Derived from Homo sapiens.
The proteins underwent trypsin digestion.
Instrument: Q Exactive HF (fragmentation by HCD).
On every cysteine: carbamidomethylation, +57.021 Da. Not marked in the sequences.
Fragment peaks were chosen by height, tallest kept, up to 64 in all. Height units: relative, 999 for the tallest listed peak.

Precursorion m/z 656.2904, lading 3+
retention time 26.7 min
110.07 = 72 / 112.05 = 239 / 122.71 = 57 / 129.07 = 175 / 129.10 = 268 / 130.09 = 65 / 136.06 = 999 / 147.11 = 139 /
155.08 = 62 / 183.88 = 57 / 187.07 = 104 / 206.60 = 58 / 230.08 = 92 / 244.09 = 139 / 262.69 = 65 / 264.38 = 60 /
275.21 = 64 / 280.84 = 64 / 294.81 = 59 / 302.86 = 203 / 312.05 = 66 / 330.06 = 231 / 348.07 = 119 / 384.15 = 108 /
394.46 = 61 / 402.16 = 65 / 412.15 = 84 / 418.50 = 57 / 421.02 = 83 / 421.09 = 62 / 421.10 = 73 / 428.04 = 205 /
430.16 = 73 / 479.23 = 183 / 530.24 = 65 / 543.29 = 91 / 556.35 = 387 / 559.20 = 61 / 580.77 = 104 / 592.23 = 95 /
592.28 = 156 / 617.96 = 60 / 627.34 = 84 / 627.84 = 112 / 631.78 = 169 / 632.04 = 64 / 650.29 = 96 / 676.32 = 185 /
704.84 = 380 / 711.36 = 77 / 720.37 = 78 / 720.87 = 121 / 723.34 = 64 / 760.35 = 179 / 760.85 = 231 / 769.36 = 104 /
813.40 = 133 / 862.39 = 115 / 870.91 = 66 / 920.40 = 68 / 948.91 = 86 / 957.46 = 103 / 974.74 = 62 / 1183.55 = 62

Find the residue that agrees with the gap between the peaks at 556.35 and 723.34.
The residue mass of serine (S) with phosphorylation is 167.00, which matches the gap of 166.99.

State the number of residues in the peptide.
Residues: 19.

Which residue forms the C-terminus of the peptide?
It is lysine (K).

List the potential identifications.
#1 AGDGEEGPAPEPHS(ph)PPSKK 0.99

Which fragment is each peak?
{"Imm-H": 110.07, "b2": 129.07, "y1-18": 129.10, "y1-17": 130.09, "y1": 147.11, "GP internal": 155.08, "GE internal": 187.07, "GDG internal": 230.08, "b3": 244.09, "y2": 275.21, "a5": 402.16, "b5-18": 412.15, "b5": 430.16, "y8^2": 479.23, "y10-98^2": 543.29, "y5": 556.35, "b6": 559.20, "y10^2": 592.28, "y12-98^2": 627.34, "y12-98^2+i": 627.84, "parent-18^3": 650.29, "y12^2": 676.32, "y13^2": 704.84, "y14-98^2": 720.37, "y14-98^2+i": 720.87, "y6": 723.34, "y14-18^2": 760.35, "y14-18^2+i": 760.85, "y14^2": 769.36, "y16-98^2": 813.40, "y16^2": 862.39, "y17-98^2": 870.91, "y8": 957.46, "y10": 1183.55}